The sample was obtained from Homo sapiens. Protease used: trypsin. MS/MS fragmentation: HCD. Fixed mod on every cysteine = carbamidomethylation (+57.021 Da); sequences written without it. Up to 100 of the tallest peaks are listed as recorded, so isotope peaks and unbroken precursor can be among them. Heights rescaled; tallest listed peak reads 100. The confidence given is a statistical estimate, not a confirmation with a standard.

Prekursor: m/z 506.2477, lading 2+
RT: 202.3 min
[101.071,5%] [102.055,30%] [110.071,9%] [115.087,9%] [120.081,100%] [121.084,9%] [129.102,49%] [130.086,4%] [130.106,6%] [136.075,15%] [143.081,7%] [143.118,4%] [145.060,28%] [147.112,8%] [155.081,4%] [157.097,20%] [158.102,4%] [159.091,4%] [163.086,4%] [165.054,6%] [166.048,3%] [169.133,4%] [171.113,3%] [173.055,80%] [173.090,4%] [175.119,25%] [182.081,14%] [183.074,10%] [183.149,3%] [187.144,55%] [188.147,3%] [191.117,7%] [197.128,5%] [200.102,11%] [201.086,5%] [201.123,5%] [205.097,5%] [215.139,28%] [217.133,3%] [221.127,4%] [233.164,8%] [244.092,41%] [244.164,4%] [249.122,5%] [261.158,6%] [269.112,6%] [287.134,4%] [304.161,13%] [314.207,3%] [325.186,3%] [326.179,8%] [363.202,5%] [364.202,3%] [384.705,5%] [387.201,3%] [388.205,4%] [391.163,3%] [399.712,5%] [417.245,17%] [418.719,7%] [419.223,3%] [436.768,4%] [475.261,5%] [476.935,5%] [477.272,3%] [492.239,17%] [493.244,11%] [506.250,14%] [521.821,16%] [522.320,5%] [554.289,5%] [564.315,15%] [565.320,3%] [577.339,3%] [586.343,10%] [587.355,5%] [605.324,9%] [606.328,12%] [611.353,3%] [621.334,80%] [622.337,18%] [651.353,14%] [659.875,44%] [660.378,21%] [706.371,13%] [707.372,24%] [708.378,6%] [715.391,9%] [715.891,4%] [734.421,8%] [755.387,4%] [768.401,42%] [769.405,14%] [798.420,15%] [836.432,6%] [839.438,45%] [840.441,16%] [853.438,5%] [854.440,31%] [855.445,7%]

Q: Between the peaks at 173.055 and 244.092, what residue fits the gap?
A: They sit 71.037 apart, and that matches alanine (A) (residue mass 71.037).

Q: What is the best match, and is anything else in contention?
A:
- (+43.01)-EAFGFIER, 0.99

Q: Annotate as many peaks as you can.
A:
ion	m/z
imm(E)	102.055
imm(F)	120.081
imm(F) isotope	121.084
a(1)	145.060
b(1)	173.055
y(1)	175.119
internal FG	205.097
internal FI-CO	233.164
b(2)	244.092
internal FI	261.158
y(2)-NH3	287.134
y(2)	304.161
y(6)++	384.705
b(3)	391.163
y(3)	417.245
precursor++	506.250
y(4)	564.315
y(4) isotope	565.320
y(5)	621.334
y(5) isotope	622.337
y(6)	768.401
y(6) isotope	769.405
y(7)	839.438
y(7) isotope	840.441

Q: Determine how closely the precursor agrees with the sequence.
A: The deviation from the calculated m/z of 506.2483 is -1.3 ppm.